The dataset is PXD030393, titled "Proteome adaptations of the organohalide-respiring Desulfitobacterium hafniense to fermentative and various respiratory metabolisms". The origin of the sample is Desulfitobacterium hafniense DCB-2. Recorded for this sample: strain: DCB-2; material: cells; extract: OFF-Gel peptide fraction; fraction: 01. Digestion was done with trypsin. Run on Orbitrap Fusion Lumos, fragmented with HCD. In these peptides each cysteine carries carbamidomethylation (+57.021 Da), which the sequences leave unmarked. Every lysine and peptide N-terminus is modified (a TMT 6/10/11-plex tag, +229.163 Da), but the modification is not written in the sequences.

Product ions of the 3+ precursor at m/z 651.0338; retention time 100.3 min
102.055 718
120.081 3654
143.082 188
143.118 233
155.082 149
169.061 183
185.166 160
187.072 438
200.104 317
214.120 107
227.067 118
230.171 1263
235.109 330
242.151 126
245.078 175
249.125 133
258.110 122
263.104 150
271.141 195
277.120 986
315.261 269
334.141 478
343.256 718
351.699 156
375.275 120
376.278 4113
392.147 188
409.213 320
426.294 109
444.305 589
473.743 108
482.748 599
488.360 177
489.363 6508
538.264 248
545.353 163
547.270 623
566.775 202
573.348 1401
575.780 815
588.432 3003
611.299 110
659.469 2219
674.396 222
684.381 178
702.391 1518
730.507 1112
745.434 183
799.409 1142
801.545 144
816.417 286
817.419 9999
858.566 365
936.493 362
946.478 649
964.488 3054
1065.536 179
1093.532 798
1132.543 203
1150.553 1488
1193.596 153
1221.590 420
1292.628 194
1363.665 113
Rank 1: ITEEDFEGAAAVIK - 0.99
Elemental formula: C82[13C]8H145N17[15N]2O28
Theoretical neutral mass: 1950.0716 Da
Bonds covered: 13 of 13
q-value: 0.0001
Protein match: Glutamate synthase (NADPH), homotetrameric (Dhaf_3501, B8FQ58)
Location: 66-79
Species: Desulfitobacterium hafniense
Fragment matches:
  102.055 imm(E)
  120.081 imm(F)
  143.082 int. AA
  169.061 int. EG-H2O
  187.072 int. EG
  200.104 int. GAA
  214.120 int. AAA
  227.067 int. ED-H2O
  230.171 intact tag
  235.109 int. DF-CO
  242.151 int. AAV
  245.078 int. ED
  249.125 int. FE-CO
  258.110 int. EGA
  263.104 int. DF
  271.141 int. GAAA
  277.120 int. FE
  315.261 a1
  334.141 int. FEG
  343.256 b1
  376.278 y1
  392.147 int. EDF
  426.294 b2-H2O
  444.305 b2
  489.363 y2
  545.353 a3
  573.348 b3
  588.432 y3
  659.469 y4
  674.396 a4
  684.381 b4-H2O
  702.391 b4
  730.507 y5
  799.409 b5-H2O
  801.545 y6
  817.419 b5
  858.566 y7
  936.493 a6
  946.478 b6-H2O
  964.488 b6
  1065.536 a7
  1093.532 b7
  1132.543 b8-H2O
  1150.553 b8
  1193.596 a9
  1221.590 b9
  1292.628 b10
  1363.665 b11